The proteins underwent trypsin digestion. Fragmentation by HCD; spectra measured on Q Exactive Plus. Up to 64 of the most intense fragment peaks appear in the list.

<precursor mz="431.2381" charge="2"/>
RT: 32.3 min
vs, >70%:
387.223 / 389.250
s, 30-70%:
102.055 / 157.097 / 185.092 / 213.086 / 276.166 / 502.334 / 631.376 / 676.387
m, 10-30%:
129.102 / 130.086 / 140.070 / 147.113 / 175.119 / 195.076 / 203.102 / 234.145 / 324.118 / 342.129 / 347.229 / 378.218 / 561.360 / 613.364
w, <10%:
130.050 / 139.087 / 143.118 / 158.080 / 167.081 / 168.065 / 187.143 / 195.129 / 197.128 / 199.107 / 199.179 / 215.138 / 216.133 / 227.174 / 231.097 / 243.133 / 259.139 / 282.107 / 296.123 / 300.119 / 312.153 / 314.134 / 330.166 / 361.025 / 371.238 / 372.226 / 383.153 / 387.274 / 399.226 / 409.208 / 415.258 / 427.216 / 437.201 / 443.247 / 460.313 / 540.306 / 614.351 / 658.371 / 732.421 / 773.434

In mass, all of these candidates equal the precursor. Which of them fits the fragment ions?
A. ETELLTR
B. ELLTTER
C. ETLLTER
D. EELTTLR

The answer is ETELLTR, option A.

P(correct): 99%
Marked peaks: 389.250 y3, 276.166 y2, 502.334 y4, 631.376 y5, 102.055 a1, 213.086 b2-H2O, 175.119 y1, 342.129 b3-H2O, 613.364 y5-H2O, 203.102 a2, 259.139 y2-NH3, 732.421 y6, 231.097 b2, 614.351 y5-NH3, 372.226 y3-NH3, 371.238 y3-H2O